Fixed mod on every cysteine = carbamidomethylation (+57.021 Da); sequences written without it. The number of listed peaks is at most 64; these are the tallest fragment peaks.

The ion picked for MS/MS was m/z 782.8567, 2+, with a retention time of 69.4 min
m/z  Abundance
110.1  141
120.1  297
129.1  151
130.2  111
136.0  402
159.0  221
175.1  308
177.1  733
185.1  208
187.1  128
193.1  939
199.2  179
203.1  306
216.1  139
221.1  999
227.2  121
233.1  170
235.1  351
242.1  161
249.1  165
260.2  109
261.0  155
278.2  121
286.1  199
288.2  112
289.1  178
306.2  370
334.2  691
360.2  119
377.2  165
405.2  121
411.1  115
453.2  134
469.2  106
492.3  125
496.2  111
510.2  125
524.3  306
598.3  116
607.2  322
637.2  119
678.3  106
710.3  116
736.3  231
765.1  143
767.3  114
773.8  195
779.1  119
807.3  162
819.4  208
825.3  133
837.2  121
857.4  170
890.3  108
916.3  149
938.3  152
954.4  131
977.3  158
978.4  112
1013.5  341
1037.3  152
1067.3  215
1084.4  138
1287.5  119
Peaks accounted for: imm H = 110.1, imm F = 120.1, imm Y = 136.0, imm W = 159.0, y2 = 177.1, a2 = 193.1, b2-H2O = 203.1, b2 = 221.1, y3 = 278.2, a3 = 306.2, b3 = 334.2, a4 = 453.2, a5 = 524.3, y11-H2O++ = 607.2, precursor-H2O++ = 773.8, b8 = 857.4, y8 = 916.3, y9 = 1013.5, y10 = 1084.4, b11 = 1287.5
First choice: GYLFAPHAWDETTG (very strong, 99%)
PTMs: none | Elemental formula: C73H97N17O22 | Matched intensity: 52% | Bonds covered: 8 of 13 | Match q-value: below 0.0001 | Observed mass: 1563.699 Da | Order not shown by the fragments: G1-Y2, H7-A8, W9-E11, T13-G14

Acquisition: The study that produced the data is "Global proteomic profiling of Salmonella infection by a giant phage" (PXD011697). The biological source of the sample is Salmonella phage SPN3US. The proteins underwent trypsin digestion. Instrument = Orbitrap Fusion Lumos. Fragment m/z values are accurate only to about 0.5.